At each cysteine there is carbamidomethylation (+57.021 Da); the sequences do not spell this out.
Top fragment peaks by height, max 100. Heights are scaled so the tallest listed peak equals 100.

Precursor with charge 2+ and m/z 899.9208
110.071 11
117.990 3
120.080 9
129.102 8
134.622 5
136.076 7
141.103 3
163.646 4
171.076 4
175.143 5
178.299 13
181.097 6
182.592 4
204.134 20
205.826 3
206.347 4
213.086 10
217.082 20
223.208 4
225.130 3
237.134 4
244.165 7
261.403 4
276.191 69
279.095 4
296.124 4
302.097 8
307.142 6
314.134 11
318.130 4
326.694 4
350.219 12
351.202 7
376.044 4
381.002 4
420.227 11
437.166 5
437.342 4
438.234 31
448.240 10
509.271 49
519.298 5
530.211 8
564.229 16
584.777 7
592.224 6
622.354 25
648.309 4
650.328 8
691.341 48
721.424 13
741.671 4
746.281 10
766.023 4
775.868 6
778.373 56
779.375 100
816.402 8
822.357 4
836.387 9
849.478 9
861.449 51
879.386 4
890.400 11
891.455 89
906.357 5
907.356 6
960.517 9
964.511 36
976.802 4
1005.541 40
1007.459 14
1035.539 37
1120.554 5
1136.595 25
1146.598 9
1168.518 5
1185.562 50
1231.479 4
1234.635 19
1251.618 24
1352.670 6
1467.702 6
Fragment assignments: no ion series assigned
Rank 1: none found
Measured neutral mass: 1797.827 Da

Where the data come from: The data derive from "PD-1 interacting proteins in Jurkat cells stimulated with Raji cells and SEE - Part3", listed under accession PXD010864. Taxonomy: Homo sapiens. Sample details: strain: Jurkat T cells with Raji B cells; material: cell lysate; extract: Strep-Tactin affinity purification of PD-1 complexes. For digestion, trypsin was used. Instrument = Orbitrap Fusion Lumos. Multiply charged fragments may be listed at their singly charged m/z, since the data were charge-deconvoluted.